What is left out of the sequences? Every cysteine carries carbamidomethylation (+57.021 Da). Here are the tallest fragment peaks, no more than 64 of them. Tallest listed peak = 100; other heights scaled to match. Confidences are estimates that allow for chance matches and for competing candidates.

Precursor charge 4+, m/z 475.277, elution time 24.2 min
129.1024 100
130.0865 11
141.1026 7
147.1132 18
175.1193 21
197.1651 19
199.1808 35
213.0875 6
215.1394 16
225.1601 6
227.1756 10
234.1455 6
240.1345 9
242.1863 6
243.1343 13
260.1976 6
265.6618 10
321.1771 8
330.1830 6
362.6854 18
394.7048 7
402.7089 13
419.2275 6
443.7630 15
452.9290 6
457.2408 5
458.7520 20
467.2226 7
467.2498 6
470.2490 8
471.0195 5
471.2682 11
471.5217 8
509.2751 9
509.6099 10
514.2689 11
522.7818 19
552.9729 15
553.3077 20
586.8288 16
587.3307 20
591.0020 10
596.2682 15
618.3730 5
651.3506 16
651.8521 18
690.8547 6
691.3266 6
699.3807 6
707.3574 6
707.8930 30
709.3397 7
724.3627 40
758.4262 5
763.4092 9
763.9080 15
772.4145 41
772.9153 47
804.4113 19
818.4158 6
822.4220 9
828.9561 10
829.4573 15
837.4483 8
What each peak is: 772.9153 (y12++ isotope) | 772.4145 (y12++) | 707.8930 (y11++) | 175.1193 (y1+) | 587.3307 (y9++ isotope) | 458.7520 (y7++) | 553.3077 (y13+++ isotope) | 522.7818 (y8++) | 651.8521 (y10++ isotope) | 651.3506 (y10++) | 586.8288 (y9++) | 763.9080 (y12-NH3++) | 829.4573 (y13++ isotope) | 552.9729 (y13+++) | 514.2689 (y8-NH3++) | 471.2682 (precursor-NH3++++ isotope) | 265.6618 (y4++) | 828.9561 (y13++) | 763.4092 (y12-H2O++) | 321.1771 (y5-H2O++) | 471.5217 (precursor-NH3++++ 2nd isotope) | 394.7048 (y6++) | 242.1863 (b2+) | 225.1601 (b2-NH3+) | 234.1455 (b4-NH3++) | 330.1830 (y5++) | 699.3807 (y11-NH3++) | 471.0195 (precursor-NH3++++)
Candidate peptides:
1. KIIELEKQKEEAQRR, probability 0.99
Mods: none
Elemental formula: C81H144N26O26
Calculated monoisotopic mass: 1897.0745 Da
Matched intensity: 46%
Backbone bonds with an ion: 11 of 14
Source protein: Intersectin-1 (ITSN1, Q15811)
Protein positions: 638-652
Protein's organism: Homo sapiens
Observed mass: 1897.079 Da
Order taken from the database: K1-I2, A12-R14

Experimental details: Sample species: Homo sapiens. Sample details: clinical group: histologically normal; time: fetal; material: liver; extract: basic reversed-phase peptide fractionation; method: basic reversed-phase fractionation, LTQ Orbitrap Elite; fraction: 30. Protease: trypsin. Fragmentation: HCD.